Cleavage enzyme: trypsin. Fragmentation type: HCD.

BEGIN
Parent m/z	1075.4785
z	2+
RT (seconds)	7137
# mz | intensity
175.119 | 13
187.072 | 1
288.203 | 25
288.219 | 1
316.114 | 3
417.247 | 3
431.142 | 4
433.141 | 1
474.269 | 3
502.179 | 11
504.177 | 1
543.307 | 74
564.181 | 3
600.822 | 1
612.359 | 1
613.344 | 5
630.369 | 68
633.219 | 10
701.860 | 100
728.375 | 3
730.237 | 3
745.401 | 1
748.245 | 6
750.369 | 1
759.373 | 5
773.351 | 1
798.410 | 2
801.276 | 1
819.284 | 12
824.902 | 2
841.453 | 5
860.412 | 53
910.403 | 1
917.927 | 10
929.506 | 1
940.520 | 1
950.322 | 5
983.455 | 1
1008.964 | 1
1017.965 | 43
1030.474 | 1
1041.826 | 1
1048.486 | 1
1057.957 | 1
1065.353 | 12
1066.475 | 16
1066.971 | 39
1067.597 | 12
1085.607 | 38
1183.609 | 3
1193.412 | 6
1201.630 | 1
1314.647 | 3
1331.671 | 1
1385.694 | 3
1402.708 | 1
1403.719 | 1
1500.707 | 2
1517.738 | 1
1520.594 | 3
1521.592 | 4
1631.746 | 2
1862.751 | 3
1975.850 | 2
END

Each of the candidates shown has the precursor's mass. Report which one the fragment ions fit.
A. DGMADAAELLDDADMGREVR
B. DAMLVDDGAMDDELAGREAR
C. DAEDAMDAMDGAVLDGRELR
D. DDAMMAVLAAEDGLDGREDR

C. Looking at matched b and y ions, we get 4 for A, 4 for B, 29 for C and 6 for D.

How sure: 99%
Fragment ions: 175.119 = y(1) | 187.072 = b(2) | 288.203 = y(2) | 316.114 = b(3) | 417.247 = y(3) | 431.142 = b(4) | 433.141 = DAMD internal | 502.179 = b(5) | 543.307 = y(10)^2+ | 600.822 = y(11)^2+ | 612.359 = y(5)-H2O | 613.344 = y(5)-NH3 | 630.369 = y(5) | 633.219 = b(6) | 701.860 = y(13)^2+ | 728.375 = y(6)-NH3 | 730.237 = b(7)-H2O | 745.401 = y(6) | 748.245 = b(7) | 750.369 = y(14)-H2O^2+ | 759.373 = y(14)^2+ | 801.276 = b(8)-H2O | 819.284 = b(8) | 841.453 = y(7)-NH3 | 860.412 = y(16)^2+ | 917.927 = y(17)^2+ | 940.520 = y(8)-NH3 | 950.322 = b(9) | 1008.964 = y(19)-H2O^2+ | 1017.965 = y(19)^2+ | 1065.353 = b(10) | 1066.475 = parent-H2O^2+ | 1066.971 = parent-NH3^2+ | 1067.597 = y(10)-H2O | 1085.607 = y(10) | 1183.609 = y(11)-NH3 | 1193.412 = b(12) | 1314.647 = y(12)-NH3 | 1331.671 = y(12) | 1385.694 = y(13)-NH3 | 1402.708 = y(13) | 1403.719 = y(13) 13C | 1500.707 = y(14)-NH3 | 1517.738 = y(14) | 1520.594 = b(15) | 1521.592 = b(15) 13C | 1631.746 = y(15)-NH3 | 1862.751 = b(18) | 1975.850 = b(19)